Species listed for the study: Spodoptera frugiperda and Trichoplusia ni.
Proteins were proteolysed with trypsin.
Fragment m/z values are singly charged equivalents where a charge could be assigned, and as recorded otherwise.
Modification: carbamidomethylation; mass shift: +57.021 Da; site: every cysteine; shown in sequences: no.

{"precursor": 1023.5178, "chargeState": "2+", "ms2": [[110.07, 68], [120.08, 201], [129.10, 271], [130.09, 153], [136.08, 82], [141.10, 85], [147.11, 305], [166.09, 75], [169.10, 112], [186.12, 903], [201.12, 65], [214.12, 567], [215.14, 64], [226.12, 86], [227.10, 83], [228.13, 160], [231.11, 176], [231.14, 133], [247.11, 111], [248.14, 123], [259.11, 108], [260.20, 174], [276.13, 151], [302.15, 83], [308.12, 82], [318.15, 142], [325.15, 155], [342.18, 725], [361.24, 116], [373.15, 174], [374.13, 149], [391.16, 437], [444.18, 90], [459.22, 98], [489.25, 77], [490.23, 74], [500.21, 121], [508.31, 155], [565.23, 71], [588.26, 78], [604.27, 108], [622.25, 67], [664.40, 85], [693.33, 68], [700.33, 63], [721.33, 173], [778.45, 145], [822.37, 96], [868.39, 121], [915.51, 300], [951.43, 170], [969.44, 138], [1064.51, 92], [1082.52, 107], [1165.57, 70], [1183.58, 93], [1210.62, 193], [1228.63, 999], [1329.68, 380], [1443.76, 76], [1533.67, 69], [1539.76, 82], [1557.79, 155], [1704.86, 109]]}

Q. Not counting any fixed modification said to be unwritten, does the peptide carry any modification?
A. No, nothing to report.

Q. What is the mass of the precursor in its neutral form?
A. 2045.021 Da, found by subtracting 1.00728 from the m/z and multiplying the difference by 2.

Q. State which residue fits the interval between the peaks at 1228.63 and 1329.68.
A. The separation is 101.05, consistent with threonine (T) at residue mass 101.05.

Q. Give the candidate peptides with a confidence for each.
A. NVQFDITPTDHNGVFTIK - 99%

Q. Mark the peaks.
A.
110.07: immonium H
120.08: immonium F
129.10: y1-H2O
130.09: y1-NH3
147.11: y1
186.12: a2
214.12: b2
215.14: int(IT)
228.13: int(VQ)
248.14: int(QF-CO)
260.20: y2
276.13: int(QF)
325.15: b3-NH3
342.18: b3
361.24: y3
391.16: int(QFD)
489.25: b4
490.23: int(VQFD)
508.31: y4
565.23: int(PTDHN)
604.27: b5
622.25: int(PTDHNG)
664.40: y6
700.33: b6-NH3
778.45: y7
915.51: y8
1210.62: y11-H2O
1228.63: y11
1329.68: y12
1557.79: y14
1704.86: y15

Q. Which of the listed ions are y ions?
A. y1, y2, y3, y4, y6, y7, y8, y11, y12, y14 and y15.

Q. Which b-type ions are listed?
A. b2, b3, b4 and b5.

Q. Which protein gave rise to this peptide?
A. SFRICE_002659 (SFRICE_002659, A0A2H1W5M2, Spodoptera frugiperda), residues 1570 to 1587 (shared; other genes: 1).

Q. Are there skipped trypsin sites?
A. No.